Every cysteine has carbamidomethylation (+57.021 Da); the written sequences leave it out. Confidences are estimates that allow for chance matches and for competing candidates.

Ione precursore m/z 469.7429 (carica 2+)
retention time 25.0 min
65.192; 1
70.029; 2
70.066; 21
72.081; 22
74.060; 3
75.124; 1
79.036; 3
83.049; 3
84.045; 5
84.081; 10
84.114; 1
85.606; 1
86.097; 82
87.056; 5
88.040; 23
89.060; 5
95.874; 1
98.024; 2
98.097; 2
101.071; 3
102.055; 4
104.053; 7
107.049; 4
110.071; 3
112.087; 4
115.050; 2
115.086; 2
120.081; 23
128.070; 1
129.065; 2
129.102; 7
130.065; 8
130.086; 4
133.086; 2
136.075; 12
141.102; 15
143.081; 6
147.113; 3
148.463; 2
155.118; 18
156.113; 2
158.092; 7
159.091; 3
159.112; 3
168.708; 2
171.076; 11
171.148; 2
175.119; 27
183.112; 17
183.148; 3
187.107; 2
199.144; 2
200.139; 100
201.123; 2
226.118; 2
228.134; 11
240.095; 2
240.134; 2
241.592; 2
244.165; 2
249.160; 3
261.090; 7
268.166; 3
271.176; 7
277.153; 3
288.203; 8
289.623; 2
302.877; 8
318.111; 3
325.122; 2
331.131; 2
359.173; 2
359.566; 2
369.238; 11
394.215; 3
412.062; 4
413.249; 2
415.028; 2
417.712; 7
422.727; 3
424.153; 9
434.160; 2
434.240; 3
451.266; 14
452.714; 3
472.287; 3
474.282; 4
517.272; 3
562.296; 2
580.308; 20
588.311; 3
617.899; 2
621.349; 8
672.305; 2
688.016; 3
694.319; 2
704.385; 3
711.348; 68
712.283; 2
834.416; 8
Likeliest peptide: NIMEYLR [confident, 98%]
Modifications: none
Monoisotopic mass: 937.4691 Da
Error: +2.2 ppm
Backbone bonds with an ion: 5 of 6
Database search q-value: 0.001
Protein match: Fibrinogen alpha chain (Fga, E9PV24)
Position in protein: 109-115
Taxon: Mus musculus
Measured neutral mass: 937.471 Da
Ion assignments: 84.045 [imm(E-H2O)] | 86.097 [imm(L/I)] | 87.056 [a1] | 102.055 [imm(E)] | 104.053 [imm(M)] | 112.087 [imm(R-NH3)] | 136.075 [imm(Y)] | 158.092 [y1-NH3] | 175.119 [y1] | 200.139 [a2] | 228.134 [b2] | 249.160 [internal-YL-CO] | 261.090 [internal-ME] | 271.176 [y2-NH3] | 277.153 [internal-YL] | 288.203 [y2] | 359.173 [b3] | 424.153 [internal-MEY] | 434.240 [y3-NH3] | 451.266 [y3] | 562.296 [y4-H2O] | 580.308 [y4] | 694.319 [y5-NH3] | 711.348 [y5]

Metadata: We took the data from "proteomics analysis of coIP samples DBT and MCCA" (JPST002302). The sample analysed here came from Mus musculus. Recorded for this sample: genotype: wild type; treatment: IgG control pull-down. Protease for the digest: trypsin. Fragment spectra were generated by HCD and measured on Q Exactive.